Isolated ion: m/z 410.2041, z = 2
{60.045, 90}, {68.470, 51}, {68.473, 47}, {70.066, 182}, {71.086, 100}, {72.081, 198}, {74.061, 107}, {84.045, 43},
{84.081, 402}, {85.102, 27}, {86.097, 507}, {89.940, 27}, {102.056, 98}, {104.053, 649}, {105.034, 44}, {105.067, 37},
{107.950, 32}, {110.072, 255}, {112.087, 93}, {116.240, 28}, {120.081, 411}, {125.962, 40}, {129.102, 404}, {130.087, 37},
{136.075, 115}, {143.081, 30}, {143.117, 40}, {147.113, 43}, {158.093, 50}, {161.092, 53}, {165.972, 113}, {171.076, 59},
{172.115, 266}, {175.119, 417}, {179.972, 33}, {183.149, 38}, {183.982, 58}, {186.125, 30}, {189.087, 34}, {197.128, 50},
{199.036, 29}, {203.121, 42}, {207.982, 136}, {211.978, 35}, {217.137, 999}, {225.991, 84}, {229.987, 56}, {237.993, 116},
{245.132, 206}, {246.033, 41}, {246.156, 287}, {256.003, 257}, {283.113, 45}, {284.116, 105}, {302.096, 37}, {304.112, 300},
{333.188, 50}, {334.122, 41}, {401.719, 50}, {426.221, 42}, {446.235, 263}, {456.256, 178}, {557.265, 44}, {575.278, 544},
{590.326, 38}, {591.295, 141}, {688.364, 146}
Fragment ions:
84.045,Imm-E-H2O
86.097,Imm-L/I
102.056,Imm-E
104.053,Imm-M
112.087,Imm-R-NH3
158.093,y1-NH3
175.119,y1
217.137,a2
245.132,b2
246.156,y2
446.235,y4
557.265,y5-H2O
575.278,y5
688.364,y6
Top candidate: MLEAEAR (confidence 99%)
Modified residues: none
Formula: C33H58N10O12S
Monoisotopic mass: 818.3956 Da
Intensity explained: 45%
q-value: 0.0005
Protein's organism: Pseudomonas aeruginosa

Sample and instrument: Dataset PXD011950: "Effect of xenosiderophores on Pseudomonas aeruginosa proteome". The biological material was derived from Pseudomonas aeruginosa PAO1. Cells lysed by sonication; protein precipitated with ammonium acetate in methanol, reduced, alkylated and digested with trypsin; nanoLC-MS/MS on an EASY-nLC 1000 with a Q Exactive Plus, label-free shotgun proteomics. Sample conditions: strain: PAO1; material: cell lysate; medium: iron-starvation medium. The sample was digested using trypsin.